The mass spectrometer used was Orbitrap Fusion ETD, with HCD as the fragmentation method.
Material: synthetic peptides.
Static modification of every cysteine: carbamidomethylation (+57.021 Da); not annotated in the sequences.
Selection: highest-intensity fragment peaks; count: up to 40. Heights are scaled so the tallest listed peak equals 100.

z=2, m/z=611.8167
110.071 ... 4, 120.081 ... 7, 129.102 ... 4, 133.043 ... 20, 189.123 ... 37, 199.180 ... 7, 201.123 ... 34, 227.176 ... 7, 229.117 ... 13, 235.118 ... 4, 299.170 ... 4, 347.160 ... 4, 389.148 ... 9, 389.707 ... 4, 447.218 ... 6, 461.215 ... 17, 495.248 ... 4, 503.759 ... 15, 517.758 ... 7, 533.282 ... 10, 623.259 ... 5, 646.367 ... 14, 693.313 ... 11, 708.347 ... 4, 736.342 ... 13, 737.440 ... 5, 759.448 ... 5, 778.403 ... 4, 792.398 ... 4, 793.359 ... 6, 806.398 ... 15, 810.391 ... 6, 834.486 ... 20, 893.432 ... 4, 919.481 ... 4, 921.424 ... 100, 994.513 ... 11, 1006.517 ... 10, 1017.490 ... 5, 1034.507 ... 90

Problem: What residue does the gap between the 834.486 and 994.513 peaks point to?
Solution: Delta = 160.027; match: cysteine (C) with carbamidomethylation (residue mass 160.031).

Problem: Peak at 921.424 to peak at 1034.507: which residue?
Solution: It works out to 113.083, which fits leucine or isoleucine (L/I) (residue mass 113.084).

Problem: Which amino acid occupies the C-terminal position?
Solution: Glycine (G)

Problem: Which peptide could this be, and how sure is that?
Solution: DLCPHLGQILG
Chance of being right: 99%

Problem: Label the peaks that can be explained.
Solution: 110.07 (immonium H), 133.04 (immonium C(cam)), 189.12 (y2), 199.18 (int. IL-CO), 201.12 (a2), 227.18 (int. IL), 229.12 (b2), 235.12 (int. PH), 299.17 (int. LGQ), 389.15 (b3), 461.22 (b8^2), 517.76 (b9^2), 533.28 (int. PHLGQ), 623.26 (b5), 646.37 (int. PHLGQI), 708.35 (a6), 736.34 (b6), 793.36 (b7), 834.49 (y8), 893.43 (a8), 921.42 (b8), 994.51 (y9), 1006.52 (a9), 1017.49 (b9-NH3), 1034.51 (b9)

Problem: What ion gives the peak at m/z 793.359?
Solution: The ion b7 accounts for m/z 793.359: the first 7 residues (DLCPHLG), charge 1+.

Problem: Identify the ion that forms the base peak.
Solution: m/z 921.424: b8, the first 8 residues (DLCPHLGQ), charge 1+.